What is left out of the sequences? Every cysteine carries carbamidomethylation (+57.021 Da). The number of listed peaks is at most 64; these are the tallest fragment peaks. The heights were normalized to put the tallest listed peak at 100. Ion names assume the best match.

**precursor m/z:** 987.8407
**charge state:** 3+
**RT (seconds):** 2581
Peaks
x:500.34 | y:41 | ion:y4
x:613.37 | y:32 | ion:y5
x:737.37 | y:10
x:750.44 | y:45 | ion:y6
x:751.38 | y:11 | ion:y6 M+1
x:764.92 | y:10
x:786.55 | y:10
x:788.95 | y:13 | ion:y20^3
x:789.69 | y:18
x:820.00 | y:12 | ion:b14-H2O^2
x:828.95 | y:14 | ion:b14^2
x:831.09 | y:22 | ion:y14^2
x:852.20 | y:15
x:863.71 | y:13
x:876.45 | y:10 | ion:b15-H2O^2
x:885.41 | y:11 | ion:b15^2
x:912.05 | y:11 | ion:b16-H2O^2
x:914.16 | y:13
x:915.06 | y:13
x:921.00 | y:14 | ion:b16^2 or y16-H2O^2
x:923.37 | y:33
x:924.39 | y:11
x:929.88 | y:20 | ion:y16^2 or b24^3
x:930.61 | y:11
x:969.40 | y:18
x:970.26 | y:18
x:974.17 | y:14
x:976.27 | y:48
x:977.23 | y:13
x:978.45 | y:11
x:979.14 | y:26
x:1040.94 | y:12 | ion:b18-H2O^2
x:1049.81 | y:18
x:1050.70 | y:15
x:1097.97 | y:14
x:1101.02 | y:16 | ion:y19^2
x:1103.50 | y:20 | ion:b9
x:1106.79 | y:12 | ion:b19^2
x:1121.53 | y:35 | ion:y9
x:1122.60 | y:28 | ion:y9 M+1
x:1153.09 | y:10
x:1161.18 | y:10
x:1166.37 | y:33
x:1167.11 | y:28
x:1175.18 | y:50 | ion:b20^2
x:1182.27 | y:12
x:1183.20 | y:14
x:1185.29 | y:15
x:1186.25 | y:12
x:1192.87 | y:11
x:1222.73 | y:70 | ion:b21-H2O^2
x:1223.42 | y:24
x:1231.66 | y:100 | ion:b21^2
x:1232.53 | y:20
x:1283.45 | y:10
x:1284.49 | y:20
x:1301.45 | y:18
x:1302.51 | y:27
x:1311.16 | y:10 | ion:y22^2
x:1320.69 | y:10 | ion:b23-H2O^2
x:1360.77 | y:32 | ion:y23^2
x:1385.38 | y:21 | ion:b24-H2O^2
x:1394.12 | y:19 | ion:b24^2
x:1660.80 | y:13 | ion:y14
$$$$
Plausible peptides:
1. QLVQEYGREPTPEEIAEEIHLPVER, probability 0.99
Modifications: none | Calculated mass: 2960.4880 Da | Intensity explained: 53% | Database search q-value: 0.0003 | Protein: RNA polymerase sigma factor SigA (sigA, B2UM02)

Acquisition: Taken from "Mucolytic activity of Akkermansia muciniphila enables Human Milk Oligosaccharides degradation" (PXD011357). The sample derives from Akkermansia muciniphila ATCC BAA-835. Recorded for this sample: strain: Muc T (ATCC BAA-835); material: cells; genotype: wild type; medium: basal medium with 0.5% purified mucin; time: 15 h. Proteins were digested with trypsin. The measurements used LTQ Orbitrap as the mass spectrometer and CID for fragmentation. Fragment masses are of low resolution, good to about 0.5 m/z.